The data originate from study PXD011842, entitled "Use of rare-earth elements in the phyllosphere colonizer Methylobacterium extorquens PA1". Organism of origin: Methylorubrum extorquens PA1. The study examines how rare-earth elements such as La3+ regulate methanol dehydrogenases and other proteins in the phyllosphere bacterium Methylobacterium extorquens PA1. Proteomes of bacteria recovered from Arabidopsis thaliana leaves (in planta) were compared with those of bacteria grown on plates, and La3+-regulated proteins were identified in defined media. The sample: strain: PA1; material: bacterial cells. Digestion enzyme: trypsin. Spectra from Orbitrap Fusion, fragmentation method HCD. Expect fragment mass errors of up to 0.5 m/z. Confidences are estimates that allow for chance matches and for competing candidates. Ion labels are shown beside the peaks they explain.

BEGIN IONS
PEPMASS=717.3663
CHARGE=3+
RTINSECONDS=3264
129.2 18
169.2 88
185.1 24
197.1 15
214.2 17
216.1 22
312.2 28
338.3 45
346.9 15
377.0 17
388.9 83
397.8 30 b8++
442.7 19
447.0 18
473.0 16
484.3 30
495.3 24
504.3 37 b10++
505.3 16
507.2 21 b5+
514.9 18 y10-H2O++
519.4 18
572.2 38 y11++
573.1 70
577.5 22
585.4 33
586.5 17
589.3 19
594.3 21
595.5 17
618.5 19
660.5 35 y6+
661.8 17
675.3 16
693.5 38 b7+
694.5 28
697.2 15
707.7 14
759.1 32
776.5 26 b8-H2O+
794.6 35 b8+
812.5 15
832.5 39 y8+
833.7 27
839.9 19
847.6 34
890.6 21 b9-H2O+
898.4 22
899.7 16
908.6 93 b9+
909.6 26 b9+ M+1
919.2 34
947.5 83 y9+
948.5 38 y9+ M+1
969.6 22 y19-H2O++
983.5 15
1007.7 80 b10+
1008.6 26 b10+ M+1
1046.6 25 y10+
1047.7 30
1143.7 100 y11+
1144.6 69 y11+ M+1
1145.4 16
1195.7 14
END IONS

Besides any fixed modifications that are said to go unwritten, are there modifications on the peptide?
Nope.

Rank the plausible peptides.
HGVNVSVTNVPVDGDAAETLR - very high

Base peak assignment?
Ion: y11+. m/z: 1143.7. Corresponds to the last 11 residues (PVDGDAAETLR), charge 1+.

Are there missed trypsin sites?
No, none.

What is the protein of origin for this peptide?
Universal stress protein (KEC54_19260, A0AAX3WDP9), residues 221 to 241; number of other genes with the same peptide: 1.